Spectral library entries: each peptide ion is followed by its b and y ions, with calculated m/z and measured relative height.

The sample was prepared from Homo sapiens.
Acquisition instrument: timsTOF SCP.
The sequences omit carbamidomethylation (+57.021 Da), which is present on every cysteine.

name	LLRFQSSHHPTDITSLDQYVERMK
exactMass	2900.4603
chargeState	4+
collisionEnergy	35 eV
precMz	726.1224
ProductMz	I(rel)	ion
331.686	448	y5++
413.218	607	y6++
434.254	215	y3
477.247	514	y7++
485.267	276	b8++
534.761	388	y8++
553.796	538	b9++
563.297	318	y4
591.303	271	y9++
602.323	491	b10++
634.819	664	y10++
662.365	991	y5
685.343	182	y11++
710.360	1000	b12++
745.436	196	b6
766.902	336	b13++
817.426	720	b14++
825.429	365	y6
832.468	210	b7
849.922	42	y14++
860.942	472	b15++
898.448	607	y15++
917.484	523	b16++
953.487	206	y7
966.978	351	y16++
969.526	720	b8
974.997	374	b17++
1039.027	365	b18++
1068.514	622	y8
1106.585	290	b9

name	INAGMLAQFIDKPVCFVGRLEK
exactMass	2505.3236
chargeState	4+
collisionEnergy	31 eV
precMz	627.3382
ProductMz	I(rel)	ion
487.233	1000	b5
602.362	266	y5
666.876	991	y11++
780.932	697	y13++
848.499	459	y7
954.014	596	y16++
1010.556	826	y17++

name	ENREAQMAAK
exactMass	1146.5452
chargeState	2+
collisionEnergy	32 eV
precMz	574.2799
ProductMz	I(rel)	ion
218.150	608	y2
289.187	450	y3
400.194	733	b3
420.228	817	y4
529.237	500	b4
548.286	833	y5
600.274	1000	b5
728.332	892	b6
748.366	633	y7
859.373	508	b7
930.410	567	b8
1001.447	317	b9

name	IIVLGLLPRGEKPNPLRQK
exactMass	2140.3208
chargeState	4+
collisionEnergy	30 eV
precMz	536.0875
ProductMz	I(rel)	ion
227.175	473	b2
326.244	455	b3
555.325	139	y9++
641.409	540	y5
710.413	770	y12++
755.452	824	y6
766.955	1000	y13++
823.497	588	y14++
852.007	806	y15++
852.505	854	y7
908.549	533	y16++
958.084	558	y17++

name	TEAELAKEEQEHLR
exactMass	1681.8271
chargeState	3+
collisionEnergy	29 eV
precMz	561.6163
ProductMz	I(rel)	ion
231.098	602	b2
288.203	203	y2
302.135	493	b3
425.262	366	y3
431.177	482	b4
436.722	330	b8++
470.728	290	y7++
501.243	366	b9++
534.775	533	y8++
544.261	268	b5
554.305	638	y4
570.294	801	y9++
626.836	822	y10++
682.363	232	y5
691.357	420	y11++
726.876	1000	y12++
743.393	293	b7
791.397	333	y13++
811.406	301	y6
940.448	391	y7
1068.543	185	y8
1139.580	243	y9

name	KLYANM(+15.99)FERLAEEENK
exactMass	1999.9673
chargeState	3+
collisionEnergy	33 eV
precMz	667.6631
ProductMz	I(rel)	ion
390.198	434	y3
405.250	657	b3
476.287	503	b4
519.241	413	y4
590.330	427	b5
632.812	1000	y10++
648.284	482	y5
741.874	623	b12++
763.351	748	y12++
798.870	490	y13++
806.395	560	b13++
870.917	602	b14++
880.401	686	y14++
884.433	615	b7
927.938	671	b15++
936.943	392	y15++
988.506	524	y8
1117.548	692	y9
1169.577	566	b9